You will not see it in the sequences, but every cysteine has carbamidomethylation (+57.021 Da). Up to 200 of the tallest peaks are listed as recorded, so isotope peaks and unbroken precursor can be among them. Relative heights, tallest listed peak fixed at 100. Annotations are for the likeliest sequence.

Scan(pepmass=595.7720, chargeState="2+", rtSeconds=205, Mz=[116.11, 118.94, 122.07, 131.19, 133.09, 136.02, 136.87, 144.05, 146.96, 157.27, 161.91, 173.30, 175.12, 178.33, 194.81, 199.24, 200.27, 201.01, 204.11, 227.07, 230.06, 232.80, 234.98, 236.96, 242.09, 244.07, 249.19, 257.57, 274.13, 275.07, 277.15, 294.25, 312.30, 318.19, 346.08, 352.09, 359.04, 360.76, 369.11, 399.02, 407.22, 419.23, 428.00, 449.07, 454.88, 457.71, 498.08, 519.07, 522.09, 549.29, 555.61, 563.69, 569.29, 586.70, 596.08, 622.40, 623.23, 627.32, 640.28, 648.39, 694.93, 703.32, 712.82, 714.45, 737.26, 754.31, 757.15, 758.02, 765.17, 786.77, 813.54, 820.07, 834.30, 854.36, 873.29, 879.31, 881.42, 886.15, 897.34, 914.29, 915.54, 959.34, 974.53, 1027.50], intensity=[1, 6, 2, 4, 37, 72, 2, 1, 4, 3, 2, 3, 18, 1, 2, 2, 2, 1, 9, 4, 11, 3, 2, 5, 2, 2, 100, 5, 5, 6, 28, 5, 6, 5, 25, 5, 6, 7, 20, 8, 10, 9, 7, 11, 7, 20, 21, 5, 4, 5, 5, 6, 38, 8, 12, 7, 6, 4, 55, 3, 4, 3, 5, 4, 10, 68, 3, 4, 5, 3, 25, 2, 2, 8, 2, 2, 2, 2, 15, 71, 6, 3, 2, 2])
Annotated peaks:
- y1, 175.12
- y3, 369.11
- y4, 498.08
- y5, 569.29
- y6, 640.28
- y7, 754.31
- y8, 914.29
- y8(2+), 457.71
- y9, 1027.50
- b2, 277.15
- b8, 879.31
- y3-NH3, 352.09
- y7-NH3, 737.26
- y8-NH3, 897.34
- b3-H2O, 419.23
- a2, 249.19
- precursor-H2O(2+), 586.70
Candidate peptides:
* YLCNAAEGHR, 99%
PTMs: only the fixed ones
Calculated mass: 1189.5298 Da
Mass error: -0.3 ppm
Matched intensity: 53%
Cleavages seen: 9 of 9
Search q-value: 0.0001
Neutral mass: 1189.529 Da
Residues the ladder does not order: none

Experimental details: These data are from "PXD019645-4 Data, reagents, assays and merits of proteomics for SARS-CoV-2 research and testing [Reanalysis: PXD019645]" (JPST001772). Peptides were generated by digestion with trypsin. MS instrument: Orbitrap Fusion Lumos. Fragment masses are of low resolution, good to about 0.5 m/z.